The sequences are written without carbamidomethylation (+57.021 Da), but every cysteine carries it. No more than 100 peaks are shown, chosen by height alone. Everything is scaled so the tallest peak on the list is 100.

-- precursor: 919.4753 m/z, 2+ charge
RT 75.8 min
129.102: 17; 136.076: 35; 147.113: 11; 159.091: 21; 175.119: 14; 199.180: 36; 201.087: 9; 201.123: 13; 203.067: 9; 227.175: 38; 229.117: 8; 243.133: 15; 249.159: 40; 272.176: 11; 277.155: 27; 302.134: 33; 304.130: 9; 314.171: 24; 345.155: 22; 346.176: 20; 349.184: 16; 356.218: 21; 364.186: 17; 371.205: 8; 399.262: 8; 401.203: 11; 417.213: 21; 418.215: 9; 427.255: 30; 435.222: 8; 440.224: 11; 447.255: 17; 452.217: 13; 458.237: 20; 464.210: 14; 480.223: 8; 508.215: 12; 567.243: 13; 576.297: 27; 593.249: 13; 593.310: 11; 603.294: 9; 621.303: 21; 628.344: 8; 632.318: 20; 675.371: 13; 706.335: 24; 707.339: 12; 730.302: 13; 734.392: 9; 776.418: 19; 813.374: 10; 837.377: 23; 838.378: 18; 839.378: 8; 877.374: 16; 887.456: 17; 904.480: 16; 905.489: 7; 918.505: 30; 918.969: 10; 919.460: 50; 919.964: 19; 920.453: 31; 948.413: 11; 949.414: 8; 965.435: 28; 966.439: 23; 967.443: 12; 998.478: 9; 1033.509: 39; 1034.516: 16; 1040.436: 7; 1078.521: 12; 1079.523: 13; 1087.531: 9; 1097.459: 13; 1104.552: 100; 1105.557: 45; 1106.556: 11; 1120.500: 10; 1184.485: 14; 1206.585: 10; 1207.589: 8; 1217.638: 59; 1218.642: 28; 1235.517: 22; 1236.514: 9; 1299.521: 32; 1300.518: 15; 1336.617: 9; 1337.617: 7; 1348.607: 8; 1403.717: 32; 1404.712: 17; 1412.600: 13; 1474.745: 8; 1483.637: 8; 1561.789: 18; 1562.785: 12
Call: IYSAWIAEQTVENSVK
Assignment confidence: 0.90
Modified residues: none
Bonds covered: 12 of 15
Protein: Transmembrane protein 214-A (A0A7M7G2A7)
Species: Nasonia vitripennis
Fragment assignments: 147.113 y1, 447.255 y4, 576.297 y5, 675.371 y6, 776.418 y7, 904.480 y8, 1033.509 y9, 1104.552 y10, 1217.638 y11, 1403.717 y12, 1474.745 y13, 1561.789 y14, 277.155 b2, 364.186 b3, 435.222 b4, 621.303 b5, 734.392 b6, 129.102 y1-H2O, 887.456 y8-NH3, 1087.531 y10-NH3, 346.176 b3-H2O, 417.213 b4-H2O, 603.294 b5-H2O, 249.159 a2, 593.310 a5, 201.087 internal AE, 201.123 internal TV, 229.117 internal VE, 314.171 internal IAE, 345.155 internal SAW, 371.205 internal AWI, 458.237 internal SAWI, 508.215 internal YSAW, 136.076 Y immonium, 159.091 W immonium, 418.215 b4-H2O isotope, 905.489 y8 isotope, 1034.516 y9 isotope, 1105.557 y10 isotope, 1106.556 y10 2nd isotope, 1218.642 y11 isotope, 1404.712 y12 isotope, 1562.785 y14 isotope
Likely co-fragmented peptide: ILEAIDSGYFYDTM(ox)GK (2+, m/z 919.93): 227.175 b2, 356.218 b3, 427.255 b4, 452.217 y4, 567.243 y5, 730.302 y6, 877.374 y7, 1040.436 y8, 1097.459 y9, 1184.485 y10, 1299.521 y11, 1412.600 y12, 1483.637 y13

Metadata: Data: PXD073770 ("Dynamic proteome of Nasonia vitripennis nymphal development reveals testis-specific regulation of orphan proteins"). Species sampled: Nasonia vitripennis. The proteins had been digested by trypsin. MS used: Q Exactive HF.